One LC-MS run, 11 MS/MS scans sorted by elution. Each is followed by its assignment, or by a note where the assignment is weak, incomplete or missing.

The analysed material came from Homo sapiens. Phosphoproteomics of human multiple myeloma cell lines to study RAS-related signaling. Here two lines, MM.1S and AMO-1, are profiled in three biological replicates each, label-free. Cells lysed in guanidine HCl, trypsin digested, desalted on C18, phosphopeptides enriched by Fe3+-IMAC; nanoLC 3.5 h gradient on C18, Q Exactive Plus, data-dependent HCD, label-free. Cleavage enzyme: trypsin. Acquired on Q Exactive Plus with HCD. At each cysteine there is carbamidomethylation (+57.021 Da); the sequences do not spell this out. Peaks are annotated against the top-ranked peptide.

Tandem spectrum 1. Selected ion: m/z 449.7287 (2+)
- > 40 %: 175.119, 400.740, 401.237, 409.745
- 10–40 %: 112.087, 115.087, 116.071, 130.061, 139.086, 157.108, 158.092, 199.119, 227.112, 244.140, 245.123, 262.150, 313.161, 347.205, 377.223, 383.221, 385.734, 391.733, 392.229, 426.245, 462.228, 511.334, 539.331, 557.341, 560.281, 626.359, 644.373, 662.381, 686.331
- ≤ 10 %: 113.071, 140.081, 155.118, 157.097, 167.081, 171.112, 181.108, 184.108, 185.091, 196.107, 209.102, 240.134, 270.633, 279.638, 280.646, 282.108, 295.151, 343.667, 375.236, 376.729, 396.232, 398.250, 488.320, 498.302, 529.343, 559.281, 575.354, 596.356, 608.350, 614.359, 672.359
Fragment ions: 175.119 y1 +R, 262.150 y2 +S, 375.236 y3 +L, 488.320 y4 +L, 244.140 b2 +RS, 157.108 y1-H2O, 158.092 y1-NH3, 245.123 y2-NH3, 557.341 y5-H3PO4, 644.373 y6-H3PO4, 227.112 b2-NH3, 313.161 b3-H3PO4, 426.245 b4-H3PO4, 539.331 b5-H3PO4, 626.359 b6-H3PO4, 400.740 p-H3PO4^2+, 112.087 immonium R-NH3
Possible identities:
1. RSS[+79.9663]LLSR, probability 0.90
2. RS[+79.9663]SLLSR, probability 0.05
The fragments leave the site open.
Calculated monoisotopic mass: 897.4433 Da
Neutral mass: 897.443 Da
Residues the ladder does not order: R1-S2

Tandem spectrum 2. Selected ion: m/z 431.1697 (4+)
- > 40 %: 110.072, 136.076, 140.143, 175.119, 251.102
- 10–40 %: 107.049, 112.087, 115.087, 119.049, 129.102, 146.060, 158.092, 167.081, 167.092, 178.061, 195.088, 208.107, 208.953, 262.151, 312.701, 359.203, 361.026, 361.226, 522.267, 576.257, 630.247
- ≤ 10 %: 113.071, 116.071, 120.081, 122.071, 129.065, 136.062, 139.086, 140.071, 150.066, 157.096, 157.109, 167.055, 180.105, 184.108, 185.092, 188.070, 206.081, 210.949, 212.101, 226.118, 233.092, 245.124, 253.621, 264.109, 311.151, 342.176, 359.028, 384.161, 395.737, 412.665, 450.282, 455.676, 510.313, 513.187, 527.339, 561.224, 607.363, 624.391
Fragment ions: 175.119 y1 +R, 262.151 y2 +S, 359.203 y3 +P, 180.105 y3^2+, 522.267 y4 +Y, 157.109 y1-H2O, 158.092 y1-NH3, 245.124 y2-NH3, 342.176 y3-NH3, 576.257 y10-H3PO4^2+, 251.102 a2, 157.096 int. PS-CO, 167.081 int. PS-H2O, 167.092 int. GH-CO, 185.092 int. PS, 195.088 int. GH, 110.072 immonium H, 112.087 immonium R-NH3, 136.076 immonium Y
Possible identities:
1. DYGHS[+79.9663]SSRDDYPSR, probability 0.40
2. DYGHSS[+79.9663]SRDDYPSR, probability 0.25
3. DYGHSSS[+79.9663]RDDYPSR, probability 0.20
The fragments leave the site open.
Neutral mass: 1720.650 Da

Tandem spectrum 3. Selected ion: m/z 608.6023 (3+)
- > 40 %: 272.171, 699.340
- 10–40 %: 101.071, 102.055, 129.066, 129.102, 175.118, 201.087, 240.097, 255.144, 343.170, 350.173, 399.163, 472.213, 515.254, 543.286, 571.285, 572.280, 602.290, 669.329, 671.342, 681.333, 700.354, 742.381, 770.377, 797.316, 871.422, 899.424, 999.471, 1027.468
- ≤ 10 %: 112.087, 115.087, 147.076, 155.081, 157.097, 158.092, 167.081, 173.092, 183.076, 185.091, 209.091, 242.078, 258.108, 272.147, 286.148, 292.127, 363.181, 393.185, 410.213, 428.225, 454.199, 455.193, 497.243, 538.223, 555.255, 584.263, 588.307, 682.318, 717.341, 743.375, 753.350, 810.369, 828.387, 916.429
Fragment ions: 175.118 y1 +R, 272.171 y2 +P, 797.316 y7, 399.163 y7^2+, 343.170 b3 +ADR, 472.213 b4 +E, 571.285 b5 +V, 286.148 b5^2+, 699.340 b6 +Q, 350.173 b6^2+, 770.377 b7 +A, 899.424 b8 +E, 1027.468 b9 +Q, 158.092 y1-NH3, 255.144 y2-NH3, 428.225 y4-H3PO4, 515.254 y5-H3PO4, 602.290 y6-H3PO4, 810.369 y14-H2O^2+, 454.199 b4-H2O, 455.193 b4-NH3, 681.333 b6-H2O, 682.318 b6-NH3, 753.350 b7-NH3, 543.286 a5, 671.342 a6, 742.381 a7, 871.422 a8, 157.097 int. PS-CO, 167.081 int. PS-H2O, 173.092 int. AE-CO, 183.076 int. AE-H2O, 185.091 int. PS, 201.087 int. AE, 240.097 int. EQ-H2O, 258.108 int. EQ, 101.071 immonium Q, 102.055 immonium E, 112.087 immonium R-NH3
Possible identities:
1. ADREVQAEQPSSSS[+79.9663]PR, probability 0.85
2. ADREVQAEQPSSS[+79.9663]SPR, probability 0.10
The fragments leave the site open.
Calculated monoisotopic mass: 1822.7847 Da
Neutral mass: 1822.785 Da
Residues the ladder does not order: A1-R3, P10-S14

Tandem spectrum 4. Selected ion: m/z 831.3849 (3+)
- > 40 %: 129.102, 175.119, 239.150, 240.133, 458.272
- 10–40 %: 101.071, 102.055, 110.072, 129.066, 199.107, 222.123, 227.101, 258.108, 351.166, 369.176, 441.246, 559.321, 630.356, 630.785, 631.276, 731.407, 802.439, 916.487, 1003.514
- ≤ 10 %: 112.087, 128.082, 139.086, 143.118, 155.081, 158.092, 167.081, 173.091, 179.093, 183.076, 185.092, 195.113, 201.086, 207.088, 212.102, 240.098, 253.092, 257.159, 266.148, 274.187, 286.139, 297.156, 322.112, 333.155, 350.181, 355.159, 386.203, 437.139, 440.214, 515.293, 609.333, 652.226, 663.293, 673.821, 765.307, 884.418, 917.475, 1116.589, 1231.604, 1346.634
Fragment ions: 175.119 y1 +R, 274.187 y2 +V, 458.272 y4 +PS, 559.321 y5 +T, 630.356 y6 +A, 731.407 y7 +T, 802.439 y8 +A, 916.487 y9 +N, 1003.514 y10 +S, 1116.589 y11 +L, 1231.604 y12 +D, 1346.634 y13 +D, 673.821 y13^2+, 257.159 b2 +QK, 386.203 b3 +E, 631.276 b11^2+, 158.092 y1-NH3, 441.246 y4-NH3, 884.418 y17-H3PO4^2+, 239.150 b2-H2O, 240.133 b2-NH3, 369.176 b3-NH3, 185.092 b3-NH3^2+, 440.214 b4-NH3, 609.333 b6-H2O, 101.071 a1, 129.066 int. AG, 155.081 int. AT-H2O, 173.091 int. AT, 183.076 int. EA-H2O, 199.107 int. TP, 201.086 int. EA, 240.098 int. EAG-H2O, 253.092 int. HD, 258.108 int. EAG, 286.139 int. TPS, 102.055 immonium E, 110.072 immonium H, 112.087 immonium R-NH3
Possible identities:
1. QKEAGLS[+79.9663]QSHDDLSNATATPSVR, probability 0.55
2. QKEAGLSQS[+79.9663]HDDLSNATATPSVR, probability 0.45
The fragments leave the site open.
Neutral mass: 2491.133 Da

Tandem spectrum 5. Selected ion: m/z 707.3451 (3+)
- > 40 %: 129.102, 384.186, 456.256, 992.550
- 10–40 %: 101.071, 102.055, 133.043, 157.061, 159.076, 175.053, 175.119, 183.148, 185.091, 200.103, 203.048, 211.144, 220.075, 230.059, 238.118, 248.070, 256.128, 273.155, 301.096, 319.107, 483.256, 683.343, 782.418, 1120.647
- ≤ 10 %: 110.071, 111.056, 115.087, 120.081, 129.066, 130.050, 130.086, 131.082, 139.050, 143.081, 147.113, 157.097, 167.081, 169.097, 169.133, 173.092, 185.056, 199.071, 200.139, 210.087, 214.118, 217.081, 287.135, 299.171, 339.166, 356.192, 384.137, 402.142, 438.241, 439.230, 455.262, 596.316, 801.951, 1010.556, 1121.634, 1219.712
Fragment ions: 175.119 y1 +R, 456.256 y4 +PPS, 248.070 b2 +CS, 319.107 b3 +A, 438.241 y4-H2O, 439.230 y4-NH3, 596.316 y6-H3PO4, 683.343 y7-H3PO4, 782.418 y8-H3PO4, 992.550 y10-H3PO4, 1120.647 y11-H3PO4, 1219.712 y12-H3PO4, 801.951 y16-H3PO4^2+, 230.059 b2-H2O, 301.096 b3-H2O, 402.142 b4-H2O, 133.043 a1, 220.075 a2, 131.082 int. SA-CO, 157.097 int. PS-CO, 159.076 int. SA, 167.081 int. PS-H2O, 173.092 int. AT, 183.148 int. PI-CO, 185.091 int. PS, 200.103 int. AQ, 211.144 int. PI, 238.118 int. PSA-H2O, 256.128 int. PSA, 287.135 int. SAQ, 299.171 int. AQV, 384.186 int. PSAQ, 483.256 int. PSAQV, 101.071 immonium Q
Possible identities:
1. CSATPSAQVKPIVSAS[+79.9663]PPSR, probability 0.90
2. CSATPSAQVKPIVS[+79.9663]ASPPSR, probability 0.10
The fragments leave the site open.
Calculated monoisotopic mass: 2119.0133 Da
Neutral mass: 2119.013 Da
Residues the ladder does not order: C1-S2, T4-S16, P17-S19

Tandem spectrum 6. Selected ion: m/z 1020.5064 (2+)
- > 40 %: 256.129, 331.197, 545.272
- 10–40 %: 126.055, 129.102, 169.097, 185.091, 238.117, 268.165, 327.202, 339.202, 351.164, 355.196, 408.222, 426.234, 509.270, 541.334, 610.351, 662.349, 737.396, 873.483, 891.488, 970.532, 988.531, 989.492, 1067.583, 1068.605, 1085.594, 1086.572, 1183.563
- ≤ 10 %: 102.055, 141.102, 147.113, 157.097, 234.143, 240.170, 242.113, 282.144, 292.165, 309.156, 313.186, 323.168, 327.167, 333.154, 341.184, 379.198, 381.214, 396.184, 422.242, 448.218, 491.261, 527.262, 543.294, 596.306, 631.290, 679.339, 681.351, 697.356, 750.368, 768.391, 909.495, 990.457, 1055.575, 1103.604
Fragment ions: 147.113 y1 +K, 234.143 y2 +S, 331.197 y3 +P, 541.334 y5 +PL, 1183.563 y11, 185.091 b2 +SP, 256.129 b3 +A, 355.196 b4 +V, 426.234 b5 +A, 129.102 y1-H2O, 313.186 y3-H2O, 610.351 y6-H3PO4, 891.488 y9-H3PO4, 1085.594 y11-H3PO4, 238.117 b3-H2O, 408.222 b5-H2O, 509.270 b6-H2O, 596.306 b7-H2O, 697.356 b8-H2O, 768.391 b9-H2O, 157.097 a2, 327.202 a4, 141.102 int. PA-CO, 169.097 int. PA, 268.165 int. PAV, 282.144 int. PPS, 292.165 int. PPP, 339.202 int. PAVA, 379.198 int. PPPS
Possible identities:
1. SPAVATSTAAPPPPSS[+79.9663]PLPSK, probability 0.95
2. SPAVATSTAAPPPPS[+79.9663]SPLPSK, probability 0.05
The fragments leave the site open.
Calculated monoisotopic mass: 2038.9976 Da
Neutral mass: 2038.998 Da
Residues the ladder does not order: S1-P2, T6-A10, P11-S16, P17-L18

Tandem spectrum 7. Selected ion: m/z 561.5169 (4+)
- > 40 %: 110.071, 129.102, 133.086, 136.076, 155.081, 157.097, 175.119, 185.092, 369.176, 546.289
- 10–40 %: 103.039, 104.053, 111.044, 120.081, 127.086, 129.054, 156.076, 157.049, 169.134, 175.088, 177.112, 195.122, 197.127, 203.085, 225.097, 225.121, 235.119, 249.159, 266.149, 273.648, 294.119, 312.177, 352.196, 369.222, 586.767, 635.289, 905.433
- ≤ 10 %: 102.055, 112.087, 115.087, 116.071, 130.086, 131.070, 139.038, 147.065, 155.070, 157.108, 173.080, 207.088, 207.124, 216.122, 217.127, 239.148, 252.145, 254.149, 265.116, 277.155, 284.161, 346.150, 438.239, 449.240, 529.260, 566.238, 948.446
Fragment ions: 175.119 y1 +R, 312.177 y2 +H, 449.240 y3 +H, 225.121 y3^2+, 546.289 y4 +P, 273.648 y4^2+, 905.433 y7 +PFD, 185.092 b2 +SP, 284.161 b3 +V, 438.239 b5 +PG, 157.108 y1-H2O, 529.260 y4-NH3, 266.149 b3-H2O, 157.097 a2, 254.149 int. VPG, 369.176 int. PGVD, 110.071 immonium H, 112.087 immonium R-NH3, 120.081 immonium F
Possible identities:
1. SPVPGVDPVVSHS[+79.9663]PFDPHHR, probability 0.55
2. SPVPGVDPVVS[+79.9663]HSPFDPHHR, probability 0.35
The fragments leave the site open.
Neutral mass: 2242.038 Da

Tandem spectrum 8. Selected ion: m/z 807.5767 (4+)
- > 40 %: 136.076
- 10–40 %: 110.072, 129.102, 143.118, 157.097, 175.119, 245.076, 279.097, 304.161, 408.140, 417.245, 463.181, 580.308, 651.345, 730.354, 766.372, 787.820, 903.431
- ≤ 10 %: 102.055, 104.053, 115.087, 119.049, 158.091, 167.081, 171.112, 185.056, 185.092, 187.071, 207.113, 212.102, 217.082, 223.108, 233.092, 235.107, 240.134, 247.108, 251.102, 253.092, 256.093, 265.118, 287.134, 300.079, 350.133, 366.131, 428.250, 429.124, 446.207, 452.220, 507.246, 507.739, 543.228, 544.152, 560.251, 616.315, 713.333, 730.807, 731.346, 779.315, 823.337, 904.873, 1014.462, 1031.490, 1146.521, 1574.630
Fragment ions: 175.119 y1 +R, 304.161 y2 +E, 417.245 y3 +L, 580.308 y4 +Y, 651.345 y5 +A, 766.372 y6 +D, 903.431 y7 +H, 452.220 y7^2+, 1031.490 y8 +Q, 1146.521 y9 +D, 171.112 b2 +GL, 428.250 b4 +KE, 616.315 b6 +GM, 730.354 b7 +N, 158.091 y1-NH3, 287.134 y2-NH3, 1014.462 y8-NH3, 507.246 y8-H2O^2+, 507.739 y8-NH3^2+, 1574.630 y13-H3PO4, 787.820 y13-H3PO4^2+, 823.337 y14-H3PO4^2+, 904.873 y15-H3PO4^2+, 713.333 b7-NH3, 143.118 a2, 157.097 int. PS-CO, 167.081 int. PS-H2O, 185.092 int. PS, 187.071 int. EG, 207.113 int. YA-CO, 212.102 int. NP, 217.082 int. DE-CO, 223.108 int. SY-CO, 233.092 int. SY-H2O, 235.107 int. YA, 245.076 int. DE, 251.102 int. SY, 253.092 int. HD, 279.097 int. YD, 350.133 int. YAD, 366.131 int. SYD, 408.140 int. YDE, 446.207 int. KEGM, 463.181 int. PSYD, 102.055 immonium E, 104.053 immonium M, 110.072 immonium H, 136.076 immonium Y
Possible identities:
1. GLKEGMNPSYDEYADS[+79.9663]DEDQHDAYLER, probability 0.99
Calculated monoisotopic mass: 3226.2710 Da
Neutral mass: 3226.278 Da
Residues the ladder does not order: G1-L2, K3-E4, G5-M6, P8-E18

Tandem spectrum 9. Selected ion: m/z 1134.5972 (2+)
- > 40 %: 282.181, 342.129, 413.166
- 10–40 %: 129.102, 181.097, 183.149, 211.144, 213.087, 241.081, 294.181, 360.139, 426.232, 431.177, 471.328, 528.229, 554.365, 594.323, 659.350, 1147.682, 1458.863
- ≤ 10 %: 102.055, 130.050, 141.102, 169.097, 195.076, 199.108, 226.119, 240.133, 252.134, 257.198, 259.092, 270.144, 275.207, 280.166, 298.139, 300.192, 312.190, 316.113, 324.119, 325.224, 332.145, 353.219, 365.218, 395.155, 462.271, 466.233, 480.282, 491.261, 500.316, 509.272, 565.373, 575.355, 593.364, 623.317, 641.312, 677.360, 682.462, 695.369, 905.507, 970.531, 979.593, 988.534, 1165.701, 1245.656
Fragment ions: 275.207 y2 +KK, 471.328 y4 +PV, 1245.656 y11, 130.050 b1 +[+42.0106]-S, 259.092 b2 +E, 360.139 b3 +T, 431.177 b4 +A, 528.229 b5 +P, 641.312 b6 +L, 129.102 y1-H2O, 257.198 y2-H2O, 554.365 y5-H3PO4, 682.462 y6-H3PO4, 979.593 y9-H3PO4, 1147.682 y11-H3PO4, 1458.863 y14-H3PO4, 241.081 b2-H2O, 342.129 b3-H2O, 413.166 b4-H2O, 102.055 a1, 332.145 a3, 141.102 int. AP-CO, 169.097 int. AP, 181.097 int. PT-H2O, 183.149 int. PL-CO, 199.108 int. PT, 211.144 int. PL, 240.133 int. APA, 252.134 int. TAP-H2O, 270.144 int. TAP, 282.181 int. APL, 294.181 int. PTI-H2O, 298.139 int. PAE, 312.190 int. PTI, 325.224 int. PVK, 353.219 int. APLA, 426.232 int. PAEK, 480.282 int. PLAPT, 593.364 int. PLAPTI, 594.323 int. PAPAEK
Possible identities:
1. [+42.0106]-SETAPLAPTIPAPAEKT[+79.9663]PVKK, probability 0.99
Calculated monoisotopic mass: 2267.1814 Da
Neutral mass: 2267.180 Da
Residues the ladder does not order: A7-I10, P11-T17, P18-V19

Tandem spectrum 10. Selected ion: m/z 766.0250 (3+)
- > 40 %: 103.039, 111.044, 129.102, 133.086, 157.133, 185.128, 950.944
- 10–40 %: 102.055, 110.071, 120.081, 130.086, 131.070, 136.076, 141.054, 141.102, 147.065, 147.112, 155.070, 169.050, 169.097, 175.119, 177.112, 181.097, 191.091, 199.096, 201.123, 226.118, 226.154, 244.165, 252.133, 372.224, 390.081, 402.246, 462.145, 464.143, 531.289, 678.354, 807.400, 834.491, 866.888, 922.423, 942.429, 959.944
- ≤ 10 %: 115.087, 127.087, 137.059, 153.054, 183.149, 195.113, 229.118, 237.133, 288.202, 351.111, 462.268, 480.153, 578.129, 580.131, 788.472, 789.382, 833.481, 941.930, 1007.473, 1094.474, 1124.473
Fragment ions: 175.119 y1 +R, 288.202 y2 +L, 402.246 y3 +N, 531.289 y4 +E, 678.354 y5 +F, 807.400 y6 +E, 922.423 y7 +D, 1124.473 y9 +SD, 185.128 b2 +IA, 789.382 y6-H2O, 866.888 y16-H3PO4^2+, 950.944 y18-H3PO4^2+, 1007.473 y19-H3PO4^2+, 157.133 a2, 102.055 immonium E, 120.081 immonium F
Possible identities:
1. IALPAPRGS[+79.9663]GTASDDEFENLR, probability 0.45
2. IALPAPRGSGT[+79.9663]ASDDEFENLR, probability 0.40
3. IALPAPRGSGTAS[+79.9663]DDEFENLR, probability 0.10
The fragments leave the site open.
Neutral mass: 2295.053 Da

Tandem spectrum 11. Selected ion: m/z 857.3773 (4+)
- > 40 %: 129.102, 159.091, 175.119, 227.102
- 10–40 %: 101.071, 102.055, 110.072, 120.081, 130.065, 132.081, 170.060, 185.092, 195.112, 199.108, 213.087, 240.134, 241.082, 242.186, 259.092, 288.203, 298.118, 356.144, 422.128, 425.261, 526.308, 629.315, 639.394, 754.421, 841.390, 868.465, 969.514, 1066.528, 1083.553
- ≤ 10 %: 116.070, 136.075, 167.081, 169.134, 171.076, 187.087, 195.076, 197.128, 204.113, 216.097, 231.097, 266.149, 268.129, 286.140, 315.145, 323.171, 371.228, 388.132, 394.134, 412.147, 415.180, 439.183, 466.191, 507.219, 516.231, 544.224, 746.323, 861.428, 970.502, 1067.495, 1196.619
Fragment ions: 175.119 y1 +R, 288.203 y2 +L, 425.261 y3 +H, 526.308 y4 +T, 639.394 y5 +L, 754.421 y6 +D, 868.465 y7 +N, 969.514 y8 +T, 1083.553 y9 +N, 242.186 b2 +IK, 371.228 b3 +E, 629.315 b5 +EE, 841.390 b7 +PD, 1067.495 b9 +PE, 1066.528 y9-NH3, 185.092 int. PD-CO, 199.108 int. EP-CO, 213.087 int. PD, 216.097 int. NT, 227.102 int. EP, 231.097 int. EE-CO, 241.082 int. EE-H2O, 259.092 int. EE, 315.145 int. WQ, 356.144 int. EEP, 388.132 int. EEE, 439.183 int. EPDP, 516.231 int. KEEE, 101.071 immonium Q, 102.055 immonium E, 110.072 immonium H, 159.091 immonium W
Possible identities:
1. IKEEEPDPEEWQLS[+79.9663]GDS[+79.9663]TLNTNDLTHLR, probability 0.75
2. IKEEEPDPEEWQLS[+79.9663]GDST[+79.9663]LNTNDLTHLR, probability 0.10
3. IKEEEPDPEEWQLSGDS[+79.9663]T[+79.9663]LNTNDLTHLR, probability 0.10
The fragments leave the site open.
Neutral mass: 3425.480 Da